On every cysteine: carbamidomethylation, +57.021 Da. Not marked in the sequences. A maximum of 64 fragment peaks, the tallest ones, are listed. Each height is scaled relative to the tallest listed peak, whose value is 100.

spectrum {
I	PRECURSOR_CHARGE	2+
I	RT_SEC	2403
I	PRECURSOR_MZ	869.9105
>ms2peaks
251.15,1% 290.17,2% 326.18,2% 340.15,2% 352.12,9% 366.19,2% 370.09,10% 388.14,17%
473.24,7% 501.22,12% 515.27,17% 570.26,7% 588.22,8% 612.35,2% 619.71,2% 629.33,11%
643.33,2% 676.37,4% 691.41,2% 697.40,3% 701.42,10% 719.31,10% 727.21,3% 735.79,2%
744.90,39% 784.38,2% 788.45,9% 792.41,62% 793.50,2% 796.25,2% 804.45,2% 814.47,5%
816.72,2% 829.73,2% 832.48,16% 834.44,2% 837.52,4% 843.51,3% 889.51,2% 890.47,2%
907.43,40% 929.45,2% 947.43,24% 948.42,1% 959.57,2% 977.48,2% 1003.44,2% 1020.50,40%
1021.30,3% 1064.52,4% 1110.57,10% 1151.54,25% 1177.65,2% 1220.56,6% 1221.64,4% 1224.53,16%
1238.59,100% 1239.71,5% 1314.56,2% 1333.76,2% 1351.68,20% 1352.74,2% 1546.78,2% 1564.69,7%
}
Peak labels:
- 290.17: y2
- 515.27: y4
- 629.33: y5
- 792.41: y6
- 907.43: y7
- 1020.50: y8
- 1151.54: y9
- 1238.59: y10
- 1351.68: y11
- 676.37: y11++
- 744.90: y12++
- 788.45: y13++
- 251.15: b2
- 388.14: b3
- 501.22: b4
- 588.22: b5
- 719.31: b6
- 832.48: b7
- 947.43: b8
- 1110.57: b9
- 1224.53: b10
- 1564.69: b13
- 612.35: y5-NH3
- 890.47: y7-NH3
- 1220.56: y10-H2O
- 370.09: b3-H2O
- 570.26: b5-H2O
- 701.42: b6-H2O
- 814.47: b7-H2O
- 929.45: b8-H2O
- 473.24: a4
- 804.45: a7
- 793.50: y6 isotope
- 948.42: b8 isotope
- 1021.30: y8 isotope
- 1239.71: y10 isotope
- 1352.74: y11 isotope
Interpretation: YSHISMLDYNPKDR
Conf.: confident
PTMs: none
Elemental formula: C76H115N21O24S
Mass error: -4.6 ppm
Matched intensity: 89%
Cleavages seen: 12 of 13
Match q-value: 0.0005
Neutral mass: 1737.806 Da

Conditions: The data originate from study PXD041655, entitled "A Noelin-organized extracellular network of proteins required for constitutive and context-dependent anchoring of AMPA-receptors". Species in the dataset: Mus musculus and Rattus norvegicus. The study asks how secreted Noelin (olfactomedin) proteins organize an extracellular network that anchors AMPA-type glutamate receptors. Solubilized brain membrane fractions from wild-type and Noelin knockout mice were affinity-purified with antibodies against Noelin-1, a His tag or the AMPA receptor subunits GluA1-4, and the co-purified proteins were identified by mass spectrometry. Experimental condition: method: Orbitrap Elite, nanoLC-MS/MS, CID top-10, positive; genotype: wild type; treatment: affinity purification with anti-His-tag antibody. The protein sample was treated with trypsin for digestion. These are CID spectra. Fragment m/z values are accurate only to about 0.5.